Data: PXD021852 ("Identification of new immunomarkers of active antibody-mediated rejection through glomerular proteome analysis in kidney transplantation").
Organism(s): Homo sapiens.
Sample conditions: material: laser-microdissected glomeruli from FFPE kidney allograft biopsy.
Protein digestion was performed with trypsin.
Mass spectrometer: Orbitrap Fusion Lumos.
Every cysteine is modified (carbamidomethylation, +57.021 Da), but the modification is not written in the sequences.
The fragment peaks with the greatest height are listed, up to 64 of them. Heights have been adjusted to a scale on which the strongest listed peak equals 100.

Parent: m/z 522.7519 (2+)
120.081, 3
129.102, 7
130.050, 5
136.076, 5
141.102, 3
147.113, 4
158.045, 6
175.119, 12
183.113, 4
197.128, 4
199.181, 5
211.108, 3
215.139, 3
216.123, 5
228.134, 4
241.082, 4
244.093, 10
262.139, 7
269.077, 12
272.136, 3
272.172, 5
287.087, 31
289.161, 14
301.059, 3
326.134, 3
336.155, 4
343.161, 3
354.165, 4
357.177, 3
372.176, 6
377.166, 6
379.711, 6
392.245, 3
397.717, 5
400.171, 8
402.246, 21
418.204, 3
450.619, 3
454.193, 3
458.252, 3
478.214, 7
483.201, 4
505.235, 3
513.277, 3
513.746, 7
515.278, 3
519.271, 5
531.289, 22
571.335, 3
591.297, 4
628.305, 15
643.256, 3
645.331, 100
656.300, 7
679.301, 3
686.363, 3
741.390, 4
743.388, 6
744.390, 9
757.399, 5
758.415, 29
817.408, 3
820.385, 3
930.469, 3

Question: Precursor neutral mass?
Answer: From (m/z − 1.00728) × 2 we get 1043.489 Da.

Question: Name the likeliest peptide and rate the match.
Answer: (+27.99)-EEINELNR
How sure: probable, 90%

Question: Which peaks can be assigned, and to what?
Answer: y1 (175.119) | y2 (289.161) | y3 (402.246) | y4 (531.289) | y5 (645.331) | y6 (758.415) | y6++ (379.711) | b1 (158.045) | b2 (287.087) | b3 (400.171) | b5 (643.256) | y2-NH3 (272.136) | y4-H2O (513.277) | y5-NH3 (628.305) | y6-NH3 (741.390) | b2-H2O (269.077) | a1 (130.050) | a3 (372.176) | p-H2O++ (513.746) | internal-IN (228.134) | internal-NE (244.093) | internal-EIN (357.177)

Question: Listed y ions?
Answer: y1, y2, y3, y4, y5 and y6.

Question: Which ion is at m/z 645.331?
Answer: m/z 645.331 is labelled y5, which refers to the last 5 residues (NELNR), charge 1+.

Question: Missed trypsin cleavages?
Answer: Count: 0.